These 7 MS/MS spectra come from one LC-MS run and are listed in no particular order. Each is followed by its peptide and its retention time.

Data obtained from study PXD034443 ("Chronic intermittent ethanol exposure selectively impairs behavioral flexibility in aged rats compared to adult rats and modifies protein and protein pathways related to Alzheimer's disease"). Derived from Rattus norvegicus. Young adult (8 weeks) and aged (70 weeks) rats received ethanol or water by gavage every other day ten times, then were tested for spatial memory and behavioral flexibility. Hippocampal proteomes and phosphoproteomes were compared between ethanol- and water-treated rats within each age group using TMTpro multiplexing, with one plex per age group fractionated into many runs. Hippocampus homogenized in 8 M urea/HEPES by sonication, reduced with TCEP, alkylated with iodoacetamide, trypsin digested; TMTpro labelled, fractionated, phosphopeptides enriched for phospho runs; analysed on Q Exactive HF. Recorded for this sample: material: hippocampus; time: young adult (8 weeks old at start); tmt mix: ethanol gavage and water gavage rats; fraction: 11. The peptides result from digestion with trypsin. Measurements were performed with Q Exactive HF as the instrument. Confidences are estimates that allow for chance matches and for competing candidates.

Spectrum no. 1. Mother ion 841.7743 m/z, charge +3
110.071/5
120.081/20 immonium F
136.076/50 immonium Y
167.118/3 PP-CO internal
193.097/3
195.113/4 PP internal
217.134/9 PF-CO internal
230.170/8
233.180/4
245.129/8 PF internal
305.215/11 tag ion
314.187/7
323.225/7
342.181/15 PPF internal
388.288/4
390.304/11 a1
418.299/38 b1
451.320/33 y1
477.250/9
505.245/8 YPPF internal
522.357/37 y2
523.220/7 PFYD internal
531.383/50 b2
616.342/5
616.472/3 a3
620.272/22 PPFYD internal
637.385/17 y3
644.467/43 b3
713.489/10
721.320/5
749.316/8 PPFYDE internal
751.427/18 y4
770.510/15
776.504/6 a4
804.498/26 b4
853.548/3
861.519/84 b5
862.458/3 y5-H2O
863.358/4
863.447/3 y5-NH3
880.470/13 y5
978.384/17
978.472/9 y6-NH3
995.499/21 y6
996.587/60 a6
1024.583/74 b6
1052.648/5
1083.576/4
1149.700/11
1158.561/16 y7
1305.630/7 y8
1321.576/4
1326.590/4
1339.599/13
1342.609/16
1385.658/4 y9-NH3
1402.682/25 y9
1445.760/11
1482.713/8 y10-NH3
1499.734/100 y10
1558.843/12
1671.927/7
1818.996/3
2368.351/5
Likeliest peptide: (+304.21)-ILLC(+57.02)GYPPFYDENDAK(+304.21) - 99%
Recorded at 93.0 min

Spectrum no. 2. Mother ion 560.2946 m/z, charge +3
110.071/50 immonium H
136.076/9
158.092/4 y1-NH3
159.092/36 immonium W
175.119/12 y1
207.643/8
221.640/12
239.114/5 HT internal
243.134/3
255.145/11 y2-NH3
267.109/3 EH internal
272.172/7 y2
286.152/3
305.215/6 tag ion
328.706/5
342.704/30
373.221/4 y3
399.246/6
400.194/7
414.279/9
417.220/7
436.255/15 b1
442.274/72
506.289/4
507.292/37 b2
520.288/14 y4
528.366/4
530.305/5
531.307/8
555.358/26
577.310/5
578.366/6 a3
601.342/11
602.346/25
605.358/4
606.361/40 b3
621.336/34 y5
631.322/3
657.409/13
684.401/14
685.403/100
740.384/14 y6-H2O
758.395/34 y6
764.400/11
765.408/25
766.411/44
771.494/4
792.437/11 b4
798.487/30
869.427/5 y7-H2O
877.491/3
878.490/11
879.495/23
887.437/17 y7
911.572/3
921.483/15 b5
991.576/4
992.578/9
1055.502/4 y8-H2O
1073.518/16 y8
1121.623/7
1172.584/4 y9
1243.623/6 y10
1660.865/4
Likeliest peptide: (+304.21)-MAVWEHTFTPR - 99%
Recorded at 64.3 min

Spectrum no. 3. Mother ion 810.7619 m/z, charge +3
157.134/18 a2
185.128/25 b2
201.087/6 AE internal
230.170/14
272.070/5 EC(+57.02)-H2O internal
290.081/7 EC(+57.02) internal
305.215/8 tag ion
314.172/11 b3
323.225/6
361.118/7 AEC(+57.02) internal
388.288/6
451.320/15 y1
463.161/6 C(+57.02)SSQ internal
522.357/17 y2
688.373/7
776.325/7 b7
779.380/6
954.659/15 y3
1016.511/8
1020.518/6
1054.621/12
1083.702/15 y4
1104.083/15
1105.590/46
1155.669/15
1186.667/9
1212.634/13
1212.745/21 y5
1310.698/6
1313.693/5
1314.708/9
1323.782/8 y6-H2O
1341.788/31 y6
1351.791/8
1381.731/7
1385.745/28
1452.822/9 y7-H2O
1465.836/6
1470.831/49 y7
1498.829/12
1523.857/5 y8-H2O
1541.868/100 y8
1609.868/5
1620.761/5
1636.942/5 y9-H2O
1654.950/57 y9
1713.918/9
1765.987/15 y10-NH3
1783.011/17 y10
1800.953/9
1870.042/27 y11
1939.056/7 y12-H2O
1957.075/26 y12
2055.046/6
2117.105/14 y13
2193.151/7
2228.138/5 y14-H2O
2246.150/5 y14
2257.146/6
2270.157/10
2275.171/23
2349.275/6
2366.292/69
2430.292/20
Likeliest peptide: IAEC(+57.02)SSQLAEEEEK(+304.21)AK(+304.21) - 99%
Recorded at 45.5 min

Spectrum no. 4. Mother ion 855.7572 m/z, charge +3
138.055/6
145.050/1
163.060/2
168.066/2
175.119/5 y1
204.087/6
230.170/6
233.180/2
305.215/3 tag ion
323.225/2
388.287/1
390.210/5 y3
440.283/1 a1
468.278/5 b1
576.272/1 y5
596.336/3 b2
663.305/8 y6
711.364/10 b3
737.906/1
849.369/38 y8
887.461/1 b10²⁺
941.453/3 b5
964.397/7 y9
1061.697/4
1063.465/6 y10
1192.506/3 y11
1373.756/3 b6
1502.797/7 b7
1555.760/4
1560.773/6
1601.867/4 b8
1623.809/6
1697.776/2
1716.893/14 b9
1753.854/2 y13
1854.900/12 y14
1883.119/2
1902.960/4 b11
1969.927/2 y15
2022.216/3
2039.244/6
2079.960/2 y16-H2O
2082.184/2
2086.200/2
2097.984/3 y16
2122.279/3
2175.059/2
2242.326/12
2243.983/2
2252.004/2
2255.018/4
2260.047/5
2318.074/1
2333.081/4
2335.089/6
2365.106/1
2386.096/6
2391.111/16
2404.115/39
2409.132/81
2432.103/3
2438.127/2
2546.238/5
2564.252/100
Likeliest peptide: (+304.21)-YQDTEK(+304.21)EVN(+0.98)GESGESQR - 99%
Recorded at 37.1 min

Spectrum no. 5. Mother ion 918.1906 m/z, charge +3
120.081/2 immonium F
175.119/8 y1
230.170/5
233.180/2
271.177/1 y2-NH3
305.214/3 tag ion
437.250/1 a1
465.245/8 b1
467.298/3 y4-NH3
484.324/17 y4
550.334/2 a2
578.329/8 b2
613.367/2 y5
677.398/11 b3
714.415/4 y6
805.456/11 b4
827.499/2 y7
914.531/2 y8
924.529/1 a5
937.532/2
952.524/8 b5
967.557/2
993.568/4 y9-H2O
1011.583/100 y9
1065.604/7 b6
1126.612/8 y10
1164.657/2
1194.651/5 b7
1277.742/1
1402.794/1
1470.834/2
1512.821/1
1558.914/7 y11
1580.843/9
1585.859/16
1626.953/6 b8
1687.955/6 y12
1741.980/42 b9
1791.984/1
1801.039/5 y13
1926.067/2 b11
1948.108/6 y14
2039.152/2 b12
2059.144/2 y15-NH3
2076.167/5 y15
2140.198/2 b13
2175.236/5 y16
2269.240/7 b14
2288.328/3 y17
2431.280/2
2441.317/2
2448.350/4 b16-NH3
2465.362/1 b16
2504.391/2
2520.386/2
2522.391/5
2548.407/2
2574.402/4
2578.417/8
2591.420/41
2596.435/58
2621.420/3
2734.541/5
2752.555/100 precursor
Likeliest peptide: (+304.21)-C(+57.02)IVQFLEK(+304.21)DPSLTEPVIR - 99%
Recorded at 90.2 min

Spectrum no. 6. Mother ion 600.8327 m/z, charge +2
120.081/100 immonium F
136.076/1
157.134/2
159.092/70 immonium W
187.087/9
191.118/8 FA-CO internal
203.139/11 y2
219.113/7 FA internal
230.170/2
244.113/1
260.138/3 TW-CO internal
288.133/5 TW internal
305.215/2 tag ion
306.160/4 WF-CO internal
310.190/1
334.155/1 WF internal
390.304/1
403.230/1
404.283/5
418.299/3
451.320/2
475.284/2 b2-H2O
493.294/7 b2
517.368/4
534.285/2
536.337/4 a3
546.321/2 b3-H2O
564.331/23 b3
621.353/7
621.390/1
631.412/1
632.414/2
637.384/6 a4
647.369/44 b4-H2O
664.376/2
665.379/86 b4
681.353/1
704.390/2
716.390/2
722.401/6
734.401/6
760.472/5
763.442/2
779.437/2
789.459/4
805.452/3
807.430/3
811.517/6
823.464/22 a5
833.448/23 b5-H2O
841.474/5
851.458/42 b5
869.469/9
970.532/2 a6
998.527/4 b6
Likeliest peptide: (+304.21)-TSATWFAL - 95%
Recorded at 99.7 min

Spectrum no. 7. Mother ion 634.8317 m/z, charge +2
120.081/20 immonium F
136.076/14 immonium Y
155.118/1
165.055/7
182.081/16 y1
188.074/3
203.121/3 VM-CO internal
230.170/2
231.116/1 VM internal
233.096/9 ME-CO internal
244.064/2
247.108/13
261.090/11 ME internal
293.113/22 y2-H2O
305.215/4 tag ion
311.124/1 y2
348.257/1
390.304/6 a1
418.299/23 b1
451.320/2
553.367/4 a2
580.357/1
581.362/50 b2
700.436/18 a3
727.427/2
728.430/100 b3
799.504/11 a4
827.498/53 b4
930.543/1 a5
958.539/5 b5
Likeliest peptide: (+304.21)-LYFVMEY - 99%
Recorded at 103.0 min